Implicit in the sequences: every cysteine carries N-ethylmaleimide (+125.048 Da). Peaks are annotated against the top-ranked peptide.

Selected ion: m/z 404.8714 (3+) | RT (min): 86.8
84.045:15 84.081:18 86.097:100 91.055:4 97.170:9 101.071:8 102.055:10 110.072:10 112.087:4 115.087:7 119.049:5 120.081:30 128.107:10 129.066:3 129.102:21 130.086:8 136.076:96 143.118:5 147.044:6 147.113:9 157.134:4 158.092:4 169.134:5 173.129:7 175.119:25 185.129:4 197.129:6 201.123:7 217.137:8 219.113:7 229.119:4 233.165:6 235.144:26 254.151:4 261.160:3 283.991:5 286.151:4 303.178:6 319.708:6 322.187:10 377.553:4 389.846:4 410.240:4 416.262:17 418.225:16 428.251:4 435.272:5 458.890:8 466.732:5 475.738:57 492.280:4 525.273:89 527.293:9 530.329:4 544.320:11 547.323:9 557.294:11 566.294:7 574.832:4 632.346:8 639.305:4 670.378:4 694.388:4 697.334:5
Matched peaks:
84.045,immonium E-H2O
86.097,immonium L/I
102.055,immonium E
112.087,immonium R-NH3
120.081,immonium F
136.076,immonium Y
158.092,y1-NH3
175.119,y1
233.165,internal LF-CO
235.144,a2
261.160,internal LF
322.187,y2
418.225,y6++
435.272,y3
466.732,y7-H2O++
475.738,y7++
525.273,y8++
First choice: YVDRDELFR
Est. probability: 0.99
Other possibilities: none
Chemical formula: C54H81N15O17; Error: -0.9 ppm; Matched intensity: 61%; Bond coverage: 6 of 8; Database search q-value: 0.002

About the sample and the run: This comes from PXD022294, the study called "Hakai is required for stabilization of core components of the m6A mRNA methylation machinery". Sample: Drosophila melanogaster. The peptides result from digestion with trypsin. Mass spectrometer Q Exactive Plus, fragmentation HCD.